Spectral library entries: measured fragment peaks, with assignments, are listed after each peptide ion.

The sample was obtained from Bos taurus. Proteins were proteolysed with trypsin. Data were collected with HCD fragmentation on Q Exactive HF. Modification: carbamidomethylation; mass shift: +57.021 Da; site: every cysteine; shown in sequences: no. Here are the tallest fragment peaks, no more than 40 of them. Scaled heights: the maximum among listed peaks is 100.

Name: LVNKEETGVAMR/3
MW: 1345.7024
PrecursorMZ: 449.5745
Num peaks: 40
147.113 16
155.082 13
158.092 12 y1-NH3
175.119 56 y1
184.108 11
185.165 100 a2
197.128 14
209.092 31
213.159 19 b2
215.139 15
217.823 16
226.118 31
243.145 20 int. NK
253.093 41
306.159 18 y2
348.167 19
366.176 10
372.188 16 int. NKE
377.196 81 y3
424.231 25
440.460 12
440.662 11
476.265 19 y4
503.266 10
510.760 12 y9²⁺
515.752 10
532.288 38
533.288 65 y5
559.270 10 y10-NH3²⁺
567.778 12 y10²⁺
580.299 19
595.397 12
634.336 37 y6
645.372 41
745.359 12 y7-H2O
760.399 23
763.377 46 y7
784.385 13
874.409 14 y8-H2O
892.418 62 y8
Estimated probability: 99%